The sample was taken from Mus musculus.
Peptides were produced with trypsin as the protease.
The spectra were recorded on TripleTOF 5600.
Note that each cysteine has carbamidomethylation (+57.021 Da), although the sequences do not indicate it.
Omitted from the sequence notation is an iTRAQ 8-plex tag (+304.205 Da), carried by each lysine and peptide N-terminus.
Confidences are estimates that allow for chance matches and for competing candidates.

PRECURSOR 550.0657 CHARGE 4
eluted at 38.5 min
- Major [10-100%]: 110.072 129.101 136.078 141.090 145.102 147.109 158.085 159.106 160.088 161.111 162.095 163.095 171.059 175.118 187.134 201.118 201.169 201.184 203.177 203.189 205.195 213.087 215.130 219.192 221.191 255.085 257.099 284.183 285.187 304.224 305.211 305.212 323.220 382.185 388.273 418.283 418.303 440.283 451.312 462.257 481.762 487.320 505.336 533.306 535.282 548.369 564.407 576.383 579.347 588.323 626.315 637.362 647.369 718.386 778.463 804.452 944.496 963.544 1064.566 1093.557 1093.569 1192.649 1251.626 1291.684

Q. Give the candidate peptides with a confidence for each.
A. ADRDISMVVSGLTPK
Probability correct: 99%
Other contenders: none

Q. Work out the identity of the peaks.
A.
cleaved tag	305.211
y1+	451.312
b6++	481.762
y2+	548.369
b3+	647.369
b11++	718.386
b6-H2O+	944.496
b7+	1093.557
b8+	1192.649
b9+	1291.684

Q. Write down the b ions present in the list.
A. b3, b6, b7, b8, b9 and b11.

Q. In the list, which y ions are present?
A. y1 and y2.

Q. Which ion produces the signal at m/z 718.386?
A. Peak m/z 718.386 -> b11++: the first 11 residues (ADRDISMVVSG), charge 2+.

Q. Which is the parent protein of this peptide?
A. Breast cancer type 1 susceptibility protein homolog (Brca1, P48754), residues 1589 to 1603.